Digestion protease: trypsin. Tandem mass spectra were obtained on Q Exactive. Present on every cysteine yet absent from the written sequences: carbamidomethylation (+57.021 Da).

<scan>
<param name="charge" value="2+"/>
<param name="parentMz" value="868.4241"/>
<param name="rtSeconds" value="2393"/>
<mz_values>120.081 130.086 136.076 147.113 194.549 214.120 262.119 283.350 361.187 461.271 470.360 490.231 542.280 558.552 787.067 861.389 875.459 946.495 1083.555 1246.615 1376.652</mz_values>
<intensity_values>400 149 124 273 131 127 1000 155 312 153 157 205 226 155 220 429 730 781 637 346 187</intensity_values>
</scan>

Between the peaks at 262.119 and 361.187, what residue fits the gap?
The step is 99.068; valine (V) has residue mass 99.068 and matches it.

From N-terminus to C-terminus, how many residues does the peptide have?
A total of 16 residues.

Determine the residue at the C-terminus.
K, that is, lysine.

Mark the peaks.
147.113 (y1 +K), 461.271 (y4 +NSI), 875.459 (y9), 946.495 (y10 +A), 1083.555 (y11 +H), 542.280 (y11²⁺), 1246.615 (y12 +Y), 262.119 (b2 +FN), 361.187 (b3 +V), 490.231 (b4 +E), 861.389 (b7 +YHA), 130.086 (y1-NH3), 214.120 (int NV), 120.081 (imm F), 136.076 (imm Y)

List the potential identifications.
1. FNVEYHAGGATQNSIK (near certain, 99%)

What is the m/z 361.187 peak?
The identity of the m/z 361.187 peak is b3: the first 3 residues (FNV), charge 1+.

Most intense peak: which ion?
That peak, m/z 262.119, is b2: the first 2 residues (FN), charge 1+.